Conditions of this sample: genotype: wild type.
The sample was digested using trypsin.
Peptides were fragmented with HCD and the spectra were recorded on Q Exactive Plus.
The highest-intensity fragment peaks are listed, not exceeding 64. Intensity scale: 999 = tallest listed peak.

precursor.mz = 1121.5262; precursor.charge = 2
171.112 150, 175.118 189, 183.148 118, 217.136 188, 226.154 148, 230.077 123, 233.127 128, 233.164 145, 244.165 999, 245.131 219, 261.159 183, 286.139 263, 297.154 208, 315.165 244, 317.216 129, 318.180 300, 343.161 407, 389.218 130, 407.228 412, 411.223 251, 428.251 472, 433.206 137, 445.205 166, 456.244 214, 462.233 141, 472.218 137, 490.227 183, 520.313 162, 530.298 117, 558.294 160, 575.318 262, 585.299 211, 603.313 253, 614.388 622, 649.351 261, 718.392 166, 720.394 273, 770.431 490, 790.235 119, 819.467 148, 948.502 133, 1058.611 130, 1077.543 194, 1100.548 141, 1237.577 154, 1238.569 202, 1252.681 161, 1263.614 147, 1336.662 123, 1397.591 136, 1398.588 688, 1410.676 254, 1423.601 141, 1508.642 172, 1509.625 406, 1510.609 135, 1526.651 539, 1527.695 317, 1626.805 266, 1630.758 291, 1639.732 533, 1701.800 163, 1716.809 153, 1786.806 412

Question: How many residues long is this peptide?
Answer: 19 amino acid residues.

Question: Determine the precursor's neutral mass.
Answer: 2241.038 Da [(m/z − 1.00728) × 2].

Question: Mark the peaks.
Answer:
244.165 y2 +PK
407.228 y3 +Y
520.313 y4 +L
649.351 y5 +E
720.394 y6 +A
819.467 y7 +V
948.502 y8 +E
1077.543 y9 +E
1237.577 y10 +C[Carbamidomethyl]
1397.591 y11 +C[Carbamidomethyl]
1526.651 y12 +Q[Deamidated]
1639.732 y13 +L
1786.806 y14 +F
171.112 b2 +LG
286.139 b3 +D
343.161 b4 +G
456.244 b5 +L
603.313 b6 +F
226.154 y2-H2O
389.218 y3-H2O
1508.642 y12-H2O
1509.625 y12-NH3
585.299 b6-H2O
315.165 a4
428.251 a5
575.318 a6
230.077 int(GDG)
233.164 int(LF-CO)
261.159 int(LF)
318.180 int(GLF)
433.206 int(DGLF)

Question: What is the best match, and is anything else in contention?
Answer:
#1 LGDGLFLQ[Deamidated]C[Carbamidomethyl]C[Carbamidomethyl]EEVAELYPK (0.98)

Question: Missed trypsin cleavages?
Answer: Zero missed sites.